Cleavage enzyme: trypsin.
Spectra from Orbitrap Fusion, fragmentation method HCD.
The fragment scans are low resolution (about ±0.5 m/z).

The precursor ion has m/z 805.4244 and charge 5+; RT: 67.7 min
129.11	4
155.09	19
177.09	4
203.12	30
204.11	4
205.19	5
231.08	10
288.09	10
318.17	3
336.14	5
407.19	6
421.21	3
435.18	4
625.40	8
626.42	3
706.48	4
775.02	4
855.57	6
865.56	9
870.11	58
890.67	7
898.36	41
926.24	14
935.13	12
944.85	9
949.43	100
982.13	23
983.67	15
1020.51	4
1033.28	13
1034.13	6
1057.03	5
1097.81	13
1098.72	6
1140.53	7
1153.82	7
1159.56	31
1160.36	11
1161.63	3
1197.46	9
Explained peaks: y1-H2O (129.11), a2 (203.12), b2 (231.08), b3 (288.09), a4 (407.19), b4 (435.18), y5 (625.40), y5 13C (626.42), y20 3+ (775.02), y15 2+ (890.67), y16 2+ (926.24), y17 2+ (983.67), y18 2+ (1033.28), y19 2+ (1097.81), y31 3+ (1140.53), y32 3+ (1159.56), y20 2+ (1161.63)
What it could be:
1. VMGFIGGTSDRPAPISDKEVDAIMNRLQQVGDKPRPK - high
Molecular formula: C173H288N52O54S2
Calculated monoisotopic mass: 4022.0830 Da
Precursor mass error: +0.7 ppm
Bond coverage: 12 of 36
Observed mass: 4022.086 Da
Residues the ladder does not order: V1-M2, G7-D17, I23-D32, K33-K37